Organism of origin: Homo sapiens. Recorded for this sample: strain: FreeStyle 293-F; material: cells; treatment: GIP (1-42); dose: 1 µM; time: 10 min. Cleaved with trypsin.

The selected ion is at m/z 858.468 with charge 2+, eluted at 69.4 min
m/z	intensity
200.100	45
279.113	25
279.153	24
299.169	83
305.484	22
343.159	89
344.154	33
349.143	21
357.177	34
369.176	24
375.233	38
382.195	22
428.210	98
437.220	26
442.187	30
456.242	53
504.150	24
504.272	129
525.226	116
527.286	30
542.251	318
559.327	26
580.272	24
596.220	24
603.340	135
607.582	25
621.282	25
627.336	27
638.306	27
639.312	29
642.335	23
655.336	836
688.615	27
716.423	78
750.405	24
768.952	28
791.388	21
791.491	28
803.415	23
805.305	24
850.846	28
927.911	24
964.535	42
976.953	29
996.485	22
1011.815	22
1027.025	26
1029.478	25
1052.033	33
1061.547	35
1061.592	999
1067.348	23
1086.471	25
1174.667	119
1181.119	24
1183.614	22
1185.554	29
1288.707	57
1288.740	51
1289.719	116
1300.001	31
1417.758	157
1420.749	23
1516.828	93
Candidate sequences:
#1 [+57.0215]-AAVENLPTFLVELSR, probability 70%
Peak annotations:
200.100	45	b2
279.113	25	unknown
279.153	24	unknown
299.169	83	b3
305.484	22	unknown
343.159	89	int(VEN)
344.154	33	unknown
349.143	21	unknown
357.177	34	unknown
369.176	24	unknown
375.233	38	y3
382.195	22	unknown
428.210	98	b4
437.220	26	unknown
442.187	30	unknown
456.242	53	int(VENL)
504.150	24	unknown
504.272	129	y4
525.226	116	b5-NH3
527.286	30	unknown
542.251	318	b5
559.327	26	unknown
580.272	24	unknown
596.220	24	unknown
603.340	135	y5
607.582	25	unknown
621.282	25	unknown
627.336	27	a6
638.306	27	b6-NH3
639.312	29	unknown
642.335	23	unknown
655.336	836	b6
688.615	27	unknown
716.423	78	y6
750.405	24	y13-NH3(2+)
768.952	28	unknown
791.388	21	unknown
791.491	28	unknown
803.415	23	unknown
805.305	24	unknown
850.846	28	unknown
927.911	24	unknown
964.535	42	y8
976.953	29	unknown
996.485	22	unknown
1011.815	22	unknown
1027.025	26	unknown
1029.478	25	unknown
1052.033	33	unknown
1061.547	35	unknown
1061.592	999	y9
1067.348	23	unknown
1086.471	25	unknown
1174.667	119	y10
1181.119	24	unknown
1183.614	22	unknown
1185.554	29	unknown
1288.707	57	y11
1288.740	51	unknown
1289.719	116	unknown
1300.001	31	unknown
1417.758	157	y12
1420.749	23	unknown
1516.828	93	y13